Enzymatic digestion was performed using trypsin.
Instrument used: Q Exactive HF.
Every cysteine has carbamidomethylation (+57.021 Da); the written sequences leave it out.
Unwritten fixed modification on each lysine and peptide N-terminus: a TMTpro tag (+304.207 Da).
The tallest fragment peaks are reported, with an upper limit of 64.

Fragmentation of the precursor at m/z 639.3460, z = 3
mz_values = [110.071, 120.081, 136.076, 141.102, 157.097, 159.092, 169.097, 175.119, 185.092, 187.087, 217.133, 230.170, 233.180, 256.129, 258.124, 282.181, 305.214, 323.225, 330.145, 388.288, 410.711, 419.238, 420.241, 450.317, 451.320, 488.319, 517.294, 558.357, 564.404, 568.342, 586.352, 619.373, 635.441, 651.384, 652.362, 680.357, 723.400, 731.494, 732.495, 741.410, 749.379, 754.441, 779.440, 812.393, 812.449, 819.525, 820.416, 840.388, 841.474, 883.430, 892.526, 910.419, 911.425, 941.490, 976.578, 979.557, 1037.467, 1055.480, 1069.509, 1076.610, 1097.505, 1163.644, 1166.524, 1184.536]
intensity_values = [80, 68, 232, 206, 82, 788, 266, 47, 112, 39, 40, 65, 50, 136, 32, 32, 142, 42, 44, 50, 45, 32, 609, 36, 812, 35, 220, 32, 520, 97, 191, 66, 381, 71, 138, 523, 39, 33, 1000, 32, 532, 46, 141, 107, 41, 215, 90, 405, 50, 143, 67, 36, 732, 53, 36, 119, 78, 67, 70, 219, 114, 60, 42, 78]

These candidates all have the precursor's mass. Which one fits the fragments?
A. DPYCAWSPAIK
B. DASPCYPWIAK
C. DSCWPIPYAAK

(A)
Series b and y, matched ions: 12 for A, 3 for B and 2 for C.

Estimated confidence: very strong
Ions assigned: 451.320 [y1], 564.404 [y2], 635.441 [y3], 732.495 [y4], 819.525 [y5], 420.241 [b1], 517.294 [b2], 680.357 [b3], 840.388 [b4], 911.425 [b5], 1097.505 [b6], 1184.536 [b7], 1166.524 [b7-H2O], 652.362 [a3], 812.393 [a4], 883.430 [a5], 1069.509 [a6], 141.102 [int(PA-CO)], 157.097 [int(SP-CO)], 169.097 [int(PA)], 185.092 [int(SP)], 256.129 [int(SPA)], 258.124 [int(AW)], 282.181 [int(PAI)], 136.076 [immonium Y], 159.092 [immonium W], 305.214 [intact tag]